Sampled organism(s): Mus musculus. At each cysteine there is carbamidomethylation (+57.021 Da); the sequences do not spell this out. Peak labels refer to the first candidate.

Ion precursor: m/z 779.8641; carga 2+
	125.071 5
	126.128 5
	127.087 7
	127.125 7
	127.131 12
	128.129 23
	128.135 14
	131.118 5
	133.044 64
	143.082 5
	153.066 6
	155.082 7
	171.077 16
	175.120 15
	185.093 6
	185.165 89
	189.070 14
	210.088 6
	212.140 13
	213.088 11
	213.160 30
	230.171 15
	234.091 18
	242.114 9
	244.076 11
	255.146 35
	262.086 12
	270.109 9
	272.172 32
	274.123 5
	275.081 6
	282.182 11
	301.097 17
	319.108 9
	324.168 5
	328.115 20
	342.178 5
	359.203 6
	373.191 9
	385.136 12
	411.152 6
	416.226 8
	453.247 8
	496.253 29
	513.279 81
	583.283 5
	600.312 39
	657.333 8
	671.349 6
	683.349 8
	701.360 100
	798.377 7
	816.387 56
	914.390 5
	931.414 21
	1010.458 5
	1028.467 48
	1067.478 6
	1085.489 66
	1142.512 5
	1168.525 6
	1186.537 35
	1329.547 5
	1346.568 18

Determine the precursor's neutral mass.
Computed: 1557.714 Da. Method: (m/z − 1.00728) × 2.

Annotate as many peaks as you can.
mz,ion
127.09,internal GP-28
133.04,imm(C(cam))
155.08,internal GP
175.12,y1
185.09,internal SP
185.17,a2
213.09,internal PN[Deamidated]
213.16,b2
234.09,internal CT-28
242.11,internal SPG
244.08,internal CT-18
255.15,y2-17
262.09,internal CT
270.11,internal GPN[Deamidated]
272.17,y2
274.12,internal IC
301.10,internal CTG-18
319.11,internal CTG
328.12,internal PN[Deamidated]D
342.18,y3-17
359.20,y3
373.19,b3
385.14,internal GPN[Deamidated]D
416.23,y4
496.25,y5-17
513.28,y5
583.28,y6-17
600.31,y6
683.35,y7-18
701.36,y7
798.38,y8-18
816.39,y8
914.39,y9-17
931.41,y9
1010.46,y10-18
1028.47,y10
1067.48,y11-18
1085.49,y11
1168.53,y12-18
1186.54,y12
1329.55,y13-17
1346.57,y13

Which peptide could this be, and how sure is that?
VICTGPN[Deamidated]DTSPGSPR [almost certain]

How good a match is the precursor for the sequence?
A theoretical m/z of 779.8619 puts the error at +2.8 ppm.

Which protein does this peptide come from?
Glutamate receptor ionotropic, NMDA 1 (Grin1, P35438), residues 434 to 448.